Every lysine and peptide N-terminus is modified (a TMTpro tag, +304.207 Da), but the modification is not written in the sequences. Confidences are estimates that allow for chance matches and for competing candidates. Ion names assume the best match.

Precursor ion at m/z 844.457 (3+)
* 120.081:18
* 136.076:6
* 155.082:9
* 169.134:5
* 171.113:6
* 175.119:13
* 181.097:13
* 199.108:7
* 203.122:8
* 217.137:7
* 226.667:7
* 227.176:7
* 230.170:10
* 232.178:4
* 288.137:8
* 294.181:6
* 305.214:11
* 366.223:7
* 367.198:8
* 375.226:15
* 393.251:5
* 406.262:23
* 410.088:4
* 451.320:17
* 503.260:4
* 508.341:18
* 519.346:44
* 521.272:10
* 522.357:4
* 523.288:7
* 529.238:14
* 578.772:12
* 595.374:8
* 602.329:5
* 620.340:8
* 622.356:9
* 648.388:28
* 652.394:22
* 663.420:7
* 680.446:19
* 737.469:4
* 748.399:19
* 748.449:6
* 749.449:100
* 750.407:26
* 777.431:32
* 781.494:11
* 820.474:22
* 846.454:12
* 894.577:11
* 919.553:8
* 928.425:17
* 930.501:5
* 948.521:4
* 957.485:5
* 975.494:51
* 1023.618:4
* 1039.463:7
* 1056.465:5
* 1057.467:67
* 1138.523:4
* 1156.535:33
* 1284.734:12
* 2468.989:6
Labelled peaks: 451.320 (y1 +K), 508.341 (y2 +G), 595.374 (y3 +S), 652.394 (y4 +G), 749.449 (y5 +P), 375.226 (y5++), 919.553 (y7 +GL), 406.262 (b1 +T), 519.346 (b2 +I), 648.388 (b3 +E), 777.431 (b4 +E), 928.425 (b5 +C[Trioxidation]), 1057.467 (b6 +E), 1156.535 (b7 +V), 366.223 (y5-H2O++), 1039.463 (b6-H2O), 1138.523 (b7-H2O), 155.082 (int(PG)), 171.113 (int(GL)), 227.176 (int(IL)), 288.137 (int(MVG)), 410.088 (int(EEC[Trioxidation])), 305.214 (whole tag)
Candidate peptides:
#1 TIEEC[Trioxidation]EVILMVGLPGSGK	90%
PTMs: trioxidation on C5
Calculated mass: 2530.3520 Da
Cleavages seen: 13 of 17
From protein: Heterogeneous nuclear ribonucleoprotein U-like protein 2 (HNRNPUL2, Q1KMD3)
Location: 448-465
Neutral mass: 2530.349 Da
Order not shown by the fragments: I8-V11, G12-L13

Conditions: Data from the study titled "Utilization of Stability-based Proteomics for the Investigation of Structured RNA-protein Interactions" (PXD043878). Source organism: Homo sapiens. Conditions of this sample: strain: LNCaP; material: nuclear lysate. Digestion: trypsin. Instrument and fragmentation method: Orbitrap Exploris 480, HCD.